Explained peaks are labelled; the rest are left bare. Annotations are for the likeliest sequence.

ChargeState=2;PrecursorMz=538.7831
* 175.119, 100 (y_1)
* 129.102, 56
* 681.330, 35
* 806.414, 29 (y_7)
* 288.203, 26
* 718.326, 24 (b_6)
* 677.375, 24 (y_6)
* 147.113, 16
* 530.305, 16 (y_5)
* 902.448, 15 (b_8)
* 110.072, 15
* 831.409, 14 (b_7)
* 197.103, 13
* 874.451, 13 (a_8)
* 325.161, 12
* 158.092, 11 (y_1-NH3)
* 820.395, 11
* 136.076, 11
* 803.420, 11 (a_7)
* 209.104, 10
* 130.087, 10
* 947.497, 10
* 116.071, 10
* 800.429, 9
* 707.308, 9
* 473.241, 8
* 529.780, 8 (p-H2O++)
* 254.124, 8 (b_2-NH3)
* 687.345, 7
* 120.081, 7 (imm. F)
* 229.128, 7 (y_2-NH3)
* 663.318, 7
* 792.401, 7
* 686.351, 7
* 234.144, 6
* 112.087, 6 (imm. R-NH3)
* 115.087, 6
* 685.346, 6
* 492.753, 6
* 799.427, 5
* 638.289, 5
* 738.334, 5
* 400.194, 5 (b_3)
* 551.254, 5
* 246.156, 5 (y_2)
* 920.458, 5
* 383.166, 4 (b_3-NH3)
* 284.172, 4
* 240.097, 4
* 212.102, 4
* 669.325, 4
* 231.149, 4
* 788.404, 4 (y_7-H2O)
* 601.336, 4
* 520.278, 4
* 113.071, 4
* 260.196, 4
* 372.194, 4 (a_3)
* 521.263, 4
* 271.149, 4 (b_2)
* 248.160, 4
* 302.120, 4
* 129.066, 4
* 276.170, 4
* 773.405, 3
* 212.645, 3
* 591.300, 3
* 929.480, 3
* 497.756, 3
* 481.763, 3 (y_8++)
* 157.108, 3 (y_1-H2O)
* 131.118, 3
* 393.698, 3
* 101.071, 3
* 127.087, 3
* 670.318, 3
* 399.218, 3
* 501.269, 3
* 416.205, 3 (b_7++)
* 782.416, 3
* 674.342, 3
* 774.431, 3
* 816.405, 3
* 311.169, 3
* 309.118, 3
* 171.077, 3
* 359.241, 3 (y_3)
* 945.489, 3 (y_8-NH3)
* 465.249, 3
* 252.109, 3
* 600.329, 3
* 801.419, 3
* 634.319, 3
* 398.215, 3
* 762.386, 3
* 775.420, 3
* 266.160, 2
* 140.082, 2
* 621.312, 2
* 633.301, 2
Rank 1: (cam)-GREFGNLAR (0.80)
Observed mass: 1075.552 Da

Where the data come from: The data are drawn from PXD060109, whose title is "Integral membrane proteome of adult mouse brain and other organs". The sample analysed here came from Mus musculus. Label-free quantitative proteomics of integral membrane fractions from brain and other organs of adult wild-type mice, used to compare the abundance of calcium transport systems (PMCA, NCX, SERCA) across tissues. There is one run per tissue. The proteins were cleaved with trypsin.